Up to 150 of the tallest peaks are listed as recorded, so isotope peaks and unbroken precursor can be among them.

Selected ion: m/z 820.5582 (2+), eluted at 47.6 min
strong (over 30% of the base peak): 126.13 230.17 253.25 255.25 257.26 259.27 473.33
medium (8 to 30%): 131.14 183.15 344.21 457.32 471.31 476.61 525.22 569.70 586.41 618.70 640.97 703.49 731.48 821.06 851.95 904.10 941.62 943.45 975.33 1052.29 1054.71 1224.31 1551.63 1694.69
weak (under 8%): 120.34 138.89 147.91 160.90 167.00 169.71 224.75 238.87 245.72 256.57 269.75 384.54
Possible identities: {"(tmt)-SGK(tmt)PLIIPK(tmt)": "95%"}
Modified residues: a TMT 6/10/11-plex tag on the N-terminus, a TMT 6/10/11-plex tag on K3 and a TMT 6/10/11-plex tag on K9 | Elemental formula: C69[13C]12H141N14[15N]3O17 | Bond coverage: 4 of 8 | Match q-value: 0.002 | Measured neutral mass: 1639.102 Da | Residues whose order the peaks leave open: S1-K3, P4-L5, P8-K9
Ions assigned: 473.33: y2 | 586.41: y3 | 731.48: b3 | 941.62: b5 | 471.31: b5(2+) | 1054.71: b6 | 703.49: a3 | 230.17: cleaved tag | 126.13: reporter ion | 131.14: reporter ion

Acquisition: Source species: Lathyrus oleraceus subsp. oleraceus. Recorded for this sample: material: seed protein isolate. Digestion was done with trypsin. What were the spectra measured on? Q Exactive.